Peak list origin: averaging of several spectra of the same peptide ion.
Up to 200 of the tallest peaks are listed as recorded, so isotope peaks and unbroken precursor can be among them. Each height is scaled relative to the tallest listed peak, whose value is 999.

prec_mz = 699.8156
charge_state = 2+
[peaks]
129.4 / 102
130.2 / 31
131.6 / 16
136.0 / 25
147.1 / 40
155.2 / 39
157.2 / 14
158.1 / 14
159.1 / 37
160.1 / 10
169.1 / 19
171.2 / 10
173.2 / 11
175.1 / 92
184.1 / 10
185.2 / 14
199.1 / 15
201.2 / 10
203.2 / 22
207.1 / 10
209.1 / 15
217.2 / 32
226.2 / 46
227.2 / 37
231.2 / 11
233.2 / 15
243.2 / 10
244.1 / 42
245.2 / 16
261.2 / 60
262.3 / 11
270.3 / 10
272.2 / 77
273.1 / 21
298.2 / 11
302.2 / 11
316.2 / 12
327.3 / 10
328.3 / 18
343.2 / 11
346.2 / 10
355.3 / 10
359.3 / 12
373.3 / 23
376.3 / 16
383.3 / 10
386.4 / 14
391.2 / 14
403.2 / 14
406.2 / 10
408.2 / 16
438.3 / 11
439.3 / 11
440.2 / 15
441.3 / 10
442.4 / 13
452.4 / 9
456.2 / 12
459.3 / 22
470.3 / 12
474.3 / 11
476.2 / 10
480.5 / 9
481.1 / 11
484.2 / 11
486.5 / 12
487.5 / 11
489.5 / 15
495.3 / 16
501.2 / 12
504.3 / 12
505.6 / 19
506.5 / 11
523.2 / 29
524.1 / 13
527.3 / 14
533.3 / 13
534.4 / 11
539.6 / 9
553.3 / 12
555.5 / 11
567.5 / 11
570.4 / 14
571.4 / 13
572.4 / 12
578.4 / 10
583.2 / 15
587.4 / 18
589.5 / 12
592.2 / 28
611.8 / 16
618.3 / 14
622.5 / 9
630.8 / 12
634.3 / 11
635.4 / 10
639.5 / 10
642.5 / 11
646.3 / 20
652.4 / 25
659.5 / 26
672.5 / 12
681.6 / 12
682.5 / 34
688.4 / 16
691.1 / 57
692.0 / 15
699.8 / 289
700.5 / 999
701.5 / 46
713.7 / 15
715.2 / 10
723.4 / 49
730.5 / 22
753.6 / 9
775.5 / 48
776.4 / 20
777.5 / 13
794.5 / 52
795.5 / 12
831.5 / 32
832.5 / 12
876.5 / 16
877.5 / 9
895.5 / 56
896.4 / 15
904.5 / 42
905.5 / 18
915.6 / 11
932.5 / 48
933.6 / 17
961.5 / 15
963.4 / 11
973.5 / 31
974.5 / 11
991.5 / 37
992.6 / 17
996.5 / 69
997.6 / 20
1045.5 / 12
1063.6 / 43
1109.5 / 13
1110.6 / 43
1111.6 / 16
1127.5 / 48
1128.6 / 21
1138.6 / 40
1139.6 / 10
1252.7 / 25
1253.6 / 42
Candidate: SAIMTTAAEM(+15.99)DNK
Match confidence: secure, 99%
Next best: none found
Modifications: oxidation on M10 | Formula: C55H95N15O23S2 | Calculated mass: 1397.6167 Da | Bond coverage: 11 of 12
Matched peaks: y(1)+ 147.1, b(2)+ 159.1, a(3)+ 244.1, y(2)+ 261.2, b(3)+ 272.2, y(3)+ 376.3, b(4)+ 403.2, b(5)+ 504.3, y(4)+ 523.2, y(4)+ M+1 524.1, y(5)-H2O+ 634.3, y(5)+ 652.4, prec-H2O++ 691.1, y(6)+ 723.4, y(7)+ 794.5, y(7)+ M+1 795.5, b(9)+ 876.5, y(8)+ 895.5, y(8)+ M+1 896.4, y(9)+ 996.5, y(9)+ M+1 997.6, y(10)-H2O+ 1109.5, y(10)+ 1127.5, y(10)+ M+1 1128.6, b(11)+ 1138.6, b(11)+ M+1 1139.6

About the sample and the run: The sample comes from Zea mays. How were the ions fragmented? By HCD. Expect fragment mass errors of up to 0.5 m/z.